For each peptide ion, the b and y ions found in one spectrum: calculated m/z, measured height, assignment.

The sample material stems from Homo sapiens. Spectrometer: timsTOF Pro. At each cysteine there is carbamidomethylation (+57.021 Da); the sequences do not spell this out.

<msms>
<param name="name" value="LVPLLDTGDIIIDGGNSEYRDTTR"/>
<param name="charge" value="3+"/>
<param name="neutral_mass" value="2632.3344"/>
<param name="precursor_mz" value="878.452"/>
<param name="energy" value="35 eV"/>
<mz>310.213 377.214 423.297 536.381 628.287 651.408 742.342 855.426 941.451 991.974 1049.488 1106.030 1162.572 1211.098 1370.593</mz>
<intensity>68 24 29 24 59 56 37 80 63 100 42 77 28 72 22</intensity>
<annotation>"b3" "y3" "b4" "b5" "y11(2+)" "b6" "y13(2+)" "y15(2+)" "y17(2+)" "y18(2+)" "y19(2+)" "y20(2+)" "y21(2+)" "y22(2+)" "y12"</annotation>
</msms>

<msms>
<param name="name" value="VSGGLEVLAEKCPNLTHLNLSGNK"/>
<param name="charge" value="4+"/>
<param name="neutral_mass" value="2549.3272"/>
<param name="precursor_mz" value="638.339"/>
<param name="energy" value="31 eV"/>
<mz>318.177 405.209 441.743 518.293 632.336 784.411 798.420 862.941 882.479 898.460 955.002 955.509 983.527 1004.536 1069.057 1307.707</mz>
<intensity>37 37 50 35 41 17 39 43 24 20 100 58 15 29 29 34</intensity>
<annotation>"y3" "y4" "y8(2+)" "y5" "y6" "b15(2+)" "y14(2+)" "y15(2+)" "y8" "y16(2+)" "y17(2+)" "b10" "y9" "y18(2+)" "y19(2+)" "y12"</annotation>
</msms>

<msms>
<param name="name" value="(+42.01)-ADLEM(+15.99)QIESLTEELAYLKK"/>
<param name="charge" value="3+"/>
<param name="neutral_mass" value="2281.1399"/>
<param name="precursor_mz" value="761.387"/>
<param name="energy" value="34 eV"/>
<mz>275.208 388.292 497.284 547.808 551.355 604.350 622.392 712.388 735.476 832.959 864.519 993.562 1094.609 1207.693 1423.768</mz>
<intensity>72 63 74 87 62 86 100 87 38 95 59 26 83 32 59</intensity>
<annotation>"y2" "y3" "y8(2+)" "y9(2+)" "y4" "y10(2+)" "y5" "y12(2+)" "y6" "y14(2+)" "y7" "y8" "y9" "y10" "y12"</annotation>
</msms>